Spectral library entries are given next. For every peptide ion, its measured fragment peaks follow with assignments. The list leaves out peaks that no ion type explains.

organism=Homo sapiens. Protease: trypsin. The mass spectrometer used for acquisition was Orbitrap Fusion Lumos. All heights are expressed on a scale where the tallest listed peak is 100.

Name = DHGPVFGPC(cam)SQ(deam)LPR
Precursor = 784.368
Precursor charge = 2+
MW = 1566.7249
[253.0928,100] "b2"
[1315.6451,67] "y12"
[915.4379,54] "y8"
[1062.5016,46] "y9"
[243.1335,36] "internal-Q(deam)L"
[310.1141,35] "b3"
[1258.6251,31] "y11"
[858.4151,20] "y7"
[215.1380,19] "internal-Q(deam)L-CO"
[225.0979,18] "a2"
[506.2336,15] "b5"
[175.1184,13] "y1"
[272.1702,12] "y2"
[254.1488,11] "internal-GPV"
[133.0436,8] "imm C(cam)"
Conf.: high